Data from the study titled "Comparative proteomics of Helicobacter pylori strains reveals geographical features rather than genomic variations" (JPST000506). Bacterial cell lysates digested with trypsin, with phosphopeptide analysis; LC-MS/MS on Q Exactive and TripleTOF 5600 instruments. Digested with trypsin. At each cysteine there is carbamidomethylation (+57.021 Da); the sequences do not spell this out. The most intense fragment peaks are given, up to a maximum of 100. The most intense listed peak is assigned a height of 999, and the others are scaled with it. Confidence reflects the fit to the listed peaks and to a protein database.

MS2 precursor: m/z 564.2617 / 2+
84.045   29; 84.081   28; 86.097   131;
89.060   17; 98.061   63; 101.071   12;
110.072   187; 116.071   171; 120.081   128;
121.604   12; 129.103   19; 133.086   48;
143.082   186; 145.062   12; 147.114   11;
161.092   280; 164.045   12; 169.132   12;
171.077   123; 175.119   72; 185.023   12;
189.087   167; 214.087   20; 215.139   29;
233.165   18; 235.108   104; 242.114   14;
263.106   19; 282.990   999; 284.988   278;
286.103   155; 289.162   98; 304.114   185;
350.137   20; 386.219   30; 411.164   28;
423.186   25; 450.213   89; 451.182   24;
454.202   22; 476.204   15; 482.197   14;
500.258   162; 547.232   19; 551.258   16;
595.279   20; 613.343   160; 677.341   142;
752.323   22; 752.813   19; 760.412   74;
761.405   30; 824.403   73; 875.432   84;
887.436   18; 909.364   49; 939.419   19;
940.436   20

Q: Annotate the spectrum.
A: {"161.092": "a2+", "304.114": "b3+", "189.087": "b2+", "500.258": "y4-CH4SO+", "613.343": "y5-CH4SO+", "286.103": "b3-H2O+", "677.341": "y5+", "86.097": "Imm-L/I", "120.081": "Imm-F", "171.077": "b2-H2O+", "450.213": "y3+", "875.432": "y7-CH4SO+", "760.412": "y6-CH4SO+", "824.403": "y6+", "175.119": "y1+", "84.045": "Imm-Q-NH3", "423.186": "a4+", "451.182": "b4+", "350.137": "internal SDF", "547.232": "y4-NH3+", "101.071": "Imm-Q"}

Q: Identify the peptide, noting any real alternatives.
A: TSDFLNQM(+15.99)R
Posterior probability: 99%
Lower-ranked matches: -

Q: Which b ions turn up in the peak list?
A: b2, b3 and b4.

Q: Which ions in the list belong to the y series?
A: y1, y3, y5 and y6.

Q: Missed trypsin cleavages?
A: No, none.